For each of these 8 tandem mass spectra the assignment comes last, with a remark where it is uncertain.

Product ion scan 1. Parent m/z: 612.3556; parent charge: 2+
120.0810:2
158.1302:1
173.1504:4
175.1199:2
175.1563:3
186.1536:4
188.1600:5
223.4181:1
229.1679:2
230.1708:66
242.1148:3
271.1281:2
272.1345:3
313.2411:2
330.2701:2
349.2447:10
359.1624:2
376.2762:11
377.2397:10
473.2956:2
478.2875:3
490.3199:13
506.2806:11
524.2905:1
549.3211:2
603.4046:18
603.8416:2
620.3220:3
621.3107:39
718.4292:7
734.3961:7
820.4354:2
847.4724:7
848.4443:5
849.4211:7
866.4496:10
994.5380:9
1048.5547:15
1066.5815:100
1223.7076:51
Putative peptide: (tmt)-FLLGYQ(deam)PR
Probability: 55%
Annotated peaks: 120.0810 = Imm-F | 175.1199 = y1 | 230.1708 = cleaved tag | 349.2447 = a1 | 377.2397 = b1 | 490.3199 = b2 | 603.4046 = b3 | 603.8416 = precursor-NH3²⁺ | 621.3107 = y5 | 734.3961 = y6 | 847.4724 = y7 | 1223.7076 = precursor

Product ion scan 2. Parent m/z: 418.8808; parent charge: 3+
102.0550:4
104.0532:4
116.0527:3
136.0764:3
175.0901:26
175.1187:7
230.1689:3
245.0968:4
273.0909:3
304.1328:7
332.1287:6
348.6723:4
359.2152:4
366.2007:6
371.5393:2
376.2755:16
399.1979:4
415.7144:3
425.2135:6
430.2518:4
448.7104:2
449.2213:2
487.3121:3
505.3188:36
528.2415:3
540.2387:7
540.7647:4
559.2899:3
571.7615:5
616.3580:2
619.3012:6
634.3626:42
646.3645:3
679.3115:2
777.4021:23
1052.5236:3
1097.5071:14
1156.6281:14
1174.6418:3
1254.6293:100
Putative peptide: (tmt)-EAERN(deam)SYR
Probability: 90%
Annotated peaks: 102.0550 = Imm-E | 136.0764 = Imm-Y | 175.1187 = y1 | 230.1689 = cleaved tag | 348.6723 = y5²⁺ | 359.2152 = b1 | 415.7144 = b5²⁺ | 425.2135 = y3 | 430.2518 = b2 | 448.7104 = y7²⁺ | 540.2387 = y4 | 540.7647 = b7²⁺ | 559.2899 = b3 | 679.3115 = y5-NH3 | 1254.6293 = precursor

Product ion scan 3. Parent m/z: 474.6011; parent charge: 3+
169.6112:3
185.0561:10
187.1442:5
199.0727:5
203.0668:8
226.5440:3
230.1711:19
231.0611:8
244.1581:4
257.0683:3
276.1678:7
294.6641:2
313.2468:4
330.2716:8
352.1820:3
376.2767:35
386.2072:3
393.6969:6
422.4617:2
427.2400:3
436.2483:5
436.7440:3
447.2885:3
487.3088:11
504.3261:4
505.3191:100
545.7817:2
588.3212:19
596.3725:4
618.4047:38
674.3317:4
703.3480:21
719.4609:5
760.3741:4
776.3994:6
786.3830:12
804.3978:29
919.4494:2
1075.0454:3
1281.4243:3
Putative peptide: DDK(tmt)DTIEK(tmt)
Probability: 99%
Annotated peaks: 203.0668 = a2 | 230.1711 = cleaved tag | 231.0611 = b2 | 244.1581 = y2-H2O²⁺ | 294.6641 = b3²⁺ | 352.1820 = b4²⁺ | 376.2767 = y1 | 393.6969 = b5-H2O²⁺ | 487.3088 = y2-H2O | 505.3191 = y2 | 588.3212 = b3 | 596.3725 = y6²⁺ | 618.4047 = y3 | 703.3480 = b4 | 776.3994 = a5 | 786.3830 = b5-H2O | 804.3978 = b5

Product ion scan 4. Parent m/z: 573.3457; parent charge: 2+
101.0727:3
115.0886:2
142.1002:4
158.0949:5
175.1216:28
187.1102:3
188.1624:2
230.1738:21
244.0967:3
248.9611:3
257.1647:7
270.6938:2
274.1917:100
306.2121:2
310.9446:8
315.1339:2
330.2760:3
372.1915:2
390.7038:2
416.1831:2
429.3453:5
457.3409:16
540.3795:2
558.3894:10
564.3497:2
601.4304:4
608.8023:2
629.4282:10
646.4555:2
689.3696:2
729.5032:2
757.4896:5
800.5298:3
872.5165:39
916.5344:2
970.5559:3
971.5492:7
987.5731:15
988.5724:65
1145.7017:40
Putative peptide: K(tmt)VTAQDVR
Probability: 85%
Annotated peaks: 101.0727 = Imm-Q | 158.0949 = y1-NH3 | 175.1216 = y1 | 230.1738 = cleaved tag | 244.0967 = int(QD) | 257.1647 = y2-NH3 | 274.1917 = y2 | 306.2121 = b4-H2O²⁺ | 315.1339 = int(AQD) | 330.2760 = a1 | 372.1915 = y3-NH3 | 416.1831 = int(TAQD) | 429.3453 = a2 | 457.3409 = b2 | 540.3795 = b3-H2O | 558.3894 = b3 | 564.3497 = precursor-H2O²⁺ | 601.4304 = a4 | 629.4282 = b4 | 689.3696 = y6 | 757.4896 = b5 | 872.5165 = b6 | 1145.7017 = precursor

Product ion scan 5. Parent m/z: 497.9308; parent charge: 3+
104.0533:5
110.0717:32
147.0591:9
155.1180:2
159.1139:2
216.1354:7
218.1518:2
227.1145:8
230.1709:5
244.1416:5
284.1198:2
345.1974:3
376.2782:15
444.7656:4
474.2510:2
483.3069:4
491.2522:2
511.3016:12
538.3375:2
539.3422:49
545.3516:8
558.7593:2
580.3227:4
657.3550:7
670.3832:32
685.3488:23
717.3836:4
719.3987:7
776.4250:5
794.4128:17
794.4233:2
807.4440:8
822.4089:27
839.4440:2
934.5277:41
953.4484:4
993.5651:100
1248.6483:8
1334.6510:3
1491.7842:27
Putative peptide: SRPGLC(pam)HMYK(tmt)
Probability: 99%
Annotated peaks: 104.0533 = Imm-M | 110.0717 = Imm-H | 227.1145 = b2-NH3 | 230.1709 = cleaved tag | 244.1416 = b2 | 376.2782 = y1 | 483.3069 = a5 | 491.2522 = y5²⁺ | 511.3016 = b5 | 539.3422 = y2 | 558.7593 = b9²⁺ | 657.3550 = a6 | 670.3832 = y3 | 685.3488 = b6 | 794.4128 = a7 | 807.4440 = y4 | 822.4089 = b7 | 953.4484 = b8 | 1248.6483 = y8 | 1491.7842 = precursor

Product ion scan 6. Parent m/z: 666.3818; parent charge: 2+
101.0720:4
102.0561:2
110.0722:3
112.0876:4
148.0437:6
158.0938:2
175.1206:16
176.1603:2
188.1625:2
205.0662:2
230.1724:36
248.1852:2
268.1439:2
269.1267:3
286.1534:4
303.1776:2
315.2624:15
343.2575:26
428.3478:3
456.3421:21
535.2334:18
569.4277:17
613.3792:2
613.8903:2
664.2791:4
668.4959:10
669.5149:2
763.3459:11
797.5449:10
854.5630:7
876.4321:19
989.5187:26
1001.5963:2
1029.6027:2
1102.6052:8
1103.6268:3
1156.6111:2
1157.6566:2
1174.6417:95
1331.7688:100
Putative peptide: (tmt)-LIIVEGC(pam)Q(deam)R
Probability: 90%
Annotated peaks: 102.0561 = Imm-E | 112.0876 = Imm-R-NH3 | 158.0938 = y1-NH3 | 175.1206 = y1 | 230.1724 = cleaved tag | 286.1534 = y2-H2O | 315.2624 = a1 | 343.2575 = b1 | 428.3478 = a2 | 456.3421 = b2 | 535.2334 = y4 | 569.4277 = b3 | 664.2791 = y5 | 668.4959 = b4 | 763.3459 = y6 | 797.5449 = b5 | 854.5630 = b6 | 876.4321 = y7 | 989.5187 = y8 | 1157.6566 = b8 | 1331.7688 = precursor

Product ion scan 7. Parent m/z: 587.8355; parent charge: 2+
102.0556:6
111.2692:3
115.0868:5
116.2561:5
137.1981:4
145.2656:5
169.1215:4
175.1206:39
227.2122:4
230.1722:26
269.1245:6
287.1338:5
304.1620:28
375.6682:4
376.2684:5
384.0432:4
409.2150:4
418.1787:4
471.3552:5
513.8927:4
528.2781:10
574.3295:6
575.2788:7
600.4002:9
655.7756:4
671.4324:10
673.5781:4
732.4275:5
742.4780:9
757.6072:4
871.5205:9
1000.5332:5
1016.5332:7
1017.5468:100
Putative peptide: (tmt)-KLEAAEER
Probability: 45%
Not ruled out: K(tmt)LEAAEER, probability 30%
Annotated peaks, assuming the first: 102.0556 = Imm-E | 175.1206 = y1 | 230.1722 = cleaved tag | 287.1338 = y2-NH3 | 304.1620 = y2 | 409.2150 = y7²⁺ | 471.3552 = b2 | 575.2788 = y5 | 600.4002 = b3 | 671.4324 = b4 | 742.4780 = b5 | 871.5205 = b6 | 1000.5332 = b7

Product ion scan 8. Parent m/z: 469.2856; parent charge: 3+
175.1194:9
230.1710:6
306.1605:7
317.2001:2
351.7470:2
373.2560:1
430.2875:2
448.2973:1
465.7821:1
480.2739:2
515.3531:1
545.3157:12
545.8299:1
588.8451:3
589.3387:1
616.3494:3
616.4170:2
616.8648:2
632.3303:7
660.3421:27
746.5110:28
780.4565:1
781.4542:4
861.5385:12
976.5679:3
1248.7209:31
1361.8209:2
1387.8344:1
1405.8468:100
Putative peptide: (tmt)-SLN(deam)DITK(tmt)R
Probability: 99%
Annotated peaks: 175.1194 = y1 | 230.1710 = cleaved tag | 317.2001 = b1 | 430.2875 = b2 | 480.2739 = y6-NH3²⁺ | 515.3531 = y2-NH3 | 545.3157 = b3 | 660.3421 = b4 | 746.5110 = y4 | 861.5385 = y5 | 976.5679 = y6 | 1405.8468 = precursor

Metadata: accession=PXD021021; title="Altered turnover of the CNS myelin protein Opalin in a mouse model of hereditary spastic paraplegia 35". Source species: Mus musculus. The digestion used trypsin. The mass spectrometer was LTQ Orbitrap Velos. The peak lists were processed by MaxQuant, which moves fragments of known charge to their 1+ m/z.